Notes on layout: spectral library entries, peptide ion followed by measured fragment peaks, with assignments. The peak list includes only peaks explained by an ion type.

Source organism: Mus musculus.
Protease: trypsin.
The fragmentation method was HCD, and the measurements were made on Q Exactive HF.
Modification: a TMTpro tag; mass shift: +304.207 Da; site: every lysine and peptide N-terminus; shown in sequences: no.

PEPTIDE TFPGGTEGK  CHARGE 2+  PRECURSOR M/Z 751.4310
1096.601 / 23 <y8>
1051.541 / 5 <b8>
994.520 / 15 <b7>
949.531 / 100 <y7>
931.521 / 9 <y7-H2O>
865.477 / 6 <b6>
852.478 / 16 <y6>
837.482 / 4 <a6>
795.457 / 13 <y5>
764.428 / 6 <b5>
742.427 / 4 <precursor-H2O^2>
738.435 / 10 <y4>
707.407 / 6 <b4>
650.387 / 3 <b3>
637.386 / 14 <y3>
619.376 / 3 <y3-H2O>
553.333 / 48 <b2>
548.803 / 3 <y8^2>
535.322 / 17 <b2-H2O>
525.337 / 20 <a2>
508.343 / 33 <y2>
475.270 / 6 <y7^2>
451.321 / 15 <y1>
442.194 / 5 <PGGTE internal>
406.263 / 66 <b1>
378.267 / 8 <a1>
305.214 / 20 <whole tag>
Probability: 99%